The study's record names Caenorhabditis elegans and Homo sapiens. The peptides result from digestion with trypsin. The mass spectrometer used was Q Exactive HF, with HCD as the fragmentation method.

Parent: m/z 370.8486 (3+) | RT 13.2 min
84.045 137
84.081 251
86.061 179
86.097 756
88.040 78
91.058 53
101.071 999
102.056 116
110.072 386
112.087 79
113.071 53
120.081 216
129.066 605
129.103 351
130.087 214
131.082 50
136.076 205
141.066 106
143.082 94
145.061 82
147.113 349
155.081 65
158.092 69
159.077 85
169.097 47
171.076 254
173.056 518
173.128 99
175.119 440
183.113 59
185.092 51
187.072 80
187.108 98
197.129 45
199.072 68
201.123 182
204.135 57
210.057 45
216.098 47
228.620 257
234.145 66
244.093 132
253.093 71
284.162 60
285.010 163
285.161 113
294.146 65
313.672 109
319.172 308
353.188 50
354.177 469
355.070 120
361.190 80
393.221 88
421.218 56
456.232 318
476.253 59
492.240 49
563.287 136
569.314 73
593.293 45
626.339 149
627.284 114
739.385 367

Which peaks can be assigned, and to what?
175.119: y1
319.172: y3
456.232: y4
228.620: y4++
569.314: y5
285.161: y5++
626.339: y6
313.672: y6++
739.385: y7
129.066: b2
244.093: b3
158.092: y1-NH3
361.190: y7-H2O++
101.071: a2
216.098: a3
143.082: int. P[Oxidation]G-CO
145.061: int. GS
159.077: int. AD-CO
171.076: int. P[Oxidation]G
173.056: int. DG
185.092: int. AP[Oxidation]
187.072: int. AD
284.162: int. P[Oxidation]GL
421.218: int. P[Oxidation]GLH
86.097: imm L/I
88.040: imm D
110.072: imm H
112.087: imm R-NH3

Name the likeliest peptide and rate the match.
GADGAP[Oxidation]GLHGSR
Probability: 0.90